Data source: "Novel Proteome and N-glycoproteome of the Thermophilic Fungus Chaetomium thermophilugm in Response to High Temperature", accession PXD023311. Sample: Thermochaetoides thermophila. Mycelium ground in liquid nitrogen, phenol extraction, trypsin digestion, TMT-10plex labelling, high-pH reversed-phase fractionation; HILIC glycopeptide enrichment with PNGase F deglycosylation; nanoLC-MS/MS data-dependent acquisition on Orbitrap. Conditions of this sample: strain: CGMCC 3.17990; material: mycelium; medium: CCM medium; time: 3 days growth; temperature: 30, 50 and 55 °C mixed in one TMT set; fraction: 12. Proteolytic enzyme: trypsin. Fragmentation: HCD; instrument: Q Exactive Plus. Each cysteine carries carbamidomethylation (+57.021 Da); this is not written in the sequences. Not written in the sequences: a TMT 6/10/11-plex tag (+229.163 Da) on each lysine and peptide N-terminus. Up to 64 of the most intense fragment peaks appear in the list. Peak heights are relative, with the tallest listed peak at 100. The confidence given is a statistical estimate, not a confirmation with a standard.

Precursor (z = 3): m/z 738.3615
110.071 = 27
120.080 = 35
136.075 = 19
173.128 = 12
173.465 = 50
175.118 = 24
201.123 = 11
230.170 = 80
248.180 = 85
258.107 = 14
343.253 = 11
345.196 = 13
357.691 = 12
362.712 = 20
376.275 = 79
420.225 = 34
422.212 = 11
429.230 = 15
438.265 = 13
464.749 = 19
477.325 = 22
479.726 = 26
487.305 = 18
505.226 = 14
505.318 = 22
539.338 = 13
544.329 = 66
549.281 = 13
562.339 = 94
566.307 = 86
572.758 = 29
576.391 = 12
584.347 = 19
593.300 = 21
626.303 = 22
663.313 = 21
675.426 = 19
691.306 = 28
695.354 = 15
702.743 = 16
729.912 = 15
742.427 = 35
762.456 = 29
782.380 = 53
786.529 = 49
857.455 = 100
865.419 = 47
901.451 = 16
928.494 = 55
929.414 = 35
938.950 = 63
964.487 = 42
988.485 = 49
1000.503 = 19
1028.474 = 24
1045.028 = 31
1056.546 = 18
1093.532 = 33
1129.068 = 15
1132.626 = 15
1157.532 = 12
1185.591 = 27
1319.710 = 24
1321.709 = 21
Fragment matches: 857.455 b7; 566.307 y4; 230.170 intact tag; 544.329 b4; 928.494 b8; 782.380 y6; 865.419 y7-64; 964.487 y8-64; 742.427 b6; 929.414 y7; 120.080 Imm-F; 1093.532 y9-64; 1185.591 b10; 175.118 y1; 1028.474 y8; 487.305 b3; 1056.546 b9; 695.354 y5; 549.281 y4-17; 1157.532 y9; 343.253 b1
Match: LGSGPTDAQEVM(+15.99)SEPFFR
Assignment confidence: secure
Elemental formula: C94[13C]4H150N23[15N]O32S
Precursor mass error: -2.1 ppm
Explained intensity: 42%
Cleavages seen: 13 of 17
Source protein: Protein kinase C-like (CTHT_0037100, G0S7P8)
Stretches of unproven order: G2-S3, P5-T6, P15-F17